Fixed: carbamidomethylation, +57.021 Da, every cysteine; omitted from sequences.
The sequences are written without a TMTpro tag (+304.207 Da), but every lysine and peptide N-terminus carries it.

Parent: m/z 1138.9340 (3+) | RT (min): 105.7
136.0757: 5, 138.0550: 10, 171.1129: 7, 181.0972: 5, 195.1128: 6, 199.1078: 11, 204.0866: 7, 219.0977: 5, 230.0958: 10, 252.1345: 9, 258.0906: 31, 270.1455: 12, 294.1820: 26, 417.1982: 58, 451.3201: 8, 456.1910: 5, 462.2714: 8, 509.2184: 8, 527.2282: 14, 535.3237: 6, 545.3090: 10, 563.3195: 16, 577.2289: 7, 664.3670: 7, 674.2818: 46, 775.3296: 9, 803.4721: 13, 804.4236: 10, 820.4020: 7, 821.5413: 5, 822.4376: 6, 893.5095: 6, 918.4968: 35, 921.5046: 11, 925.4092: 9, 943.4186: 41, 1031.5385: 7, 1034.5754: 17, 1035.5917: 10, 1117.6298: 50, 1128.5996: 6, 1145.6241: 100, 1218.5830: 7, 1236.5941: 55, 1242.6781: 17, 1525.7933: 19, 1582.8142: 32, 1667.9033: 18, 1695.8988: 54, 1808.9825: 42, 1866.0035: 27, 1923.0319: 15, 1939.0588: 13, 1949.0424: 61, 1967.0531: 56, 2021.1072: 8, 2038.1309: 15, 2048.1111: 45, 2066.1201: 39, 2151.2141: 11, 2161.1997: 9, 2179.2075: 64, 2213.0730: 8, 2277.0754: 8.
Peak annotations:
219.10  y2
417.20  y4
577.23  y5
674.28  y6
775.33  y7
943.42  y9
1236.59  y12
803.47  b4
918.50  b5
1145.62  b8
1242.68  b9
1525.79  b12
1582.81  b13
1695.90  b14
1808.98  b15
1866.00  b16
1967.05  b17
2066.12  b18
2179.21  b19
925.41  y9-H2O
1218.58  y12-H2O
1128.60  b8-NH3
1949.04  b17-H2O
2048.11  b18-H2O
2161.20  b19-H2O
1117.63  a8
1667.90  a14
1939.06  a17
2038.13  a18
2151.21  a19
171.11  int. GL
181.10  int. TP-H2O
195.11  int. PP
199.11  int. TP
230.10  int. PC-CO
252.13  int. PPG
258.09  int. PC
270.15  int. PAT
294.18  int. PPV
456.19  int. TPCP
462.27  int. PPVPA
527.23  int. PATPC
563.32  int. PPVPAT
Best candidate: RLNDN[Deamidated]GGLPPGEGLLGTVLPPVPATPCPTAE
Probability correct: 95%
Mods: deamidation on N5
Molecular formula: C144[13C]7H245N37[15N]2O48S
Calculated mass: 3413.7825 Da
Mass error: -0.7 ppm
Intensity explained: 86%
Source protein: Neuronal-specific septin-3 (Septin3, Q9WU34)
Residues: 328-358
Organism: Rattus norvegicus

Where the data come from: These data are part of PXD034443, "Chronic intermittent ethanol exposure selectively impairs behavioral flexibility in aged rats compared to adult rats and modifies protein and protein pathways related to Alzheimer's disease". Sample source (organism): Rattus norvegicus. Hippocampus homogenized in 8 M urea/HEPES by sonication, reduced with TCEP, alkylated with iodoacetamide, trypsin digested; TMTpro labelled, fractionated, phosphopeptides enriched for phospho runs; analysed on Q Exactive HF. Recorded for this sample: material: hippocampus; time: young adult (8 weeks old at start); tmt mix: ethanol gavage and water gavage rats; fraction: 1. The protein sample was treated with trypsin for digestion. Measured on Q Exactive HF.